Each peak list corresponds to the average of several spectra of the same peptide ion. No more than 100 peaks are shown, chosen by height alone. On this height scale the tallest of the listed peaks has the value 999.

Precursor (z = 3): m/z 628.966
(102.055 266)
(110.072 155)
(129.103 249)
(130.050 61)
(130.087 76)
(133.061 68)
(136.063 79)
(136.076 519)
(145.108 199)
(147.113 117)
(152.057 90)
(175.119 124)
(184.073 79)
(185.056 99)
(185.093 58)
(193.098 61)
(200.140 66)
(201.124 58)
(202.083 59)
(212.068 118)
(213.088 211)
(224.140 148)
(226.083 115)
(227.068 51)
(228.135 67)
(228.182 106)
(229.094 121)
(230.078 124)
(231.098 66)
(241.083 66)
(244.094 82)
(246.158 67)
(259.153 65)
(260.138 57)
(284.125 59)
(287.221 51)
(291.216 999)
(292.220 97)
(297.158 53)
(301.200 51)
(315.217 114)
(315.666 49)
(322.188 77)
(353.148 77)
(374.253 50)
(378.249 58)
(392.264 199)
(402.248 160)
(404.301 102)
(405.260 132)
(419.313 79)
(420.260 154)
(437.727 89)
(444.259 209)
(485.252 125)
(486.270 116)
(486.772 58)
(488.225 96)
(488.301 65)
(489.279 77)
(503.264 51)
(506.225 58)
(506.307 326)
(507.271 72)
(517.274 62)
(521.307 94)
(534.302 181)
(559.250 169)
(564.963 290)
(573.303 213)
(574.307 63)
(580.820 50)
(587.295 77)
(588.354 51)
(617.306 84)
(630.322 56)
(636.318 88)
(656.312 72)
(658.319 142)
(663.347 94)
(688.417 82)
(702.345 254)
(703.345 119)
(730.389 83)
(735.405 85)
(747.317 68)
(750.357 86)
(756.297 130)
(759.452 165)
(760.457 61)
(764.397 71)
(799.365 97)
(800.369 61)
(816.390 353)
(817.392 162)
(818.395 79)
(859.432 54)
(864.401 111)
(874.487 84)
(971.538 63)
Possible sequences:
1. [+144.1021]-GIEEENPDAS[+79.9663]LNTK[+144.1021]: 99%
Modified residues: an iTRAQ 4-plex tag on the N-terminus, phosphorylation on S10 and an iTRAQ 4-plex tag on K14; Formula: C70[13C]6H126N19[15N]2O32P; Cleavages seen: 8 of 13; Order not shown by the fragments: G1-I2, P7-L11
Peak annotations: 102.055 is immonium E; 145.108 is cleaved tag; 284.125 is PDA internal; 287.221 is a2; 291.216 is y1; 292.220 is y1 isotope; 315.217 is b2; 374.253 is y2-H2O; 392.264 is y2; 444.259 is b3; 486.270 is y8-H3PO4++; 486.772 is y8-H3PO4++ isotope; 488.301 is y3-H2O; 489.279 is y3-NH3; 506.307 is y3; 573.303 is b4; 574.307 is b4 isotope; 688.417 is y5-H3PO4; 702.345 is b5; 703.345 is b5 isotope; 759.452 is y6-H3PO4; 760.457 is y6-H3PO4 isotope; 799.365 is b6-NH3; 800.369 is b6-NH3 isotope; 816.390 is b6; 817.392 is b6 isotope; 818.395 is b6 2nd isotope; 874.487 is y7-H3PO4; 971.538 is y8-H3PO4

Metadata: Material from Plasmodium falciparum was analysed. Spectra were acquired by HCD fragmentation.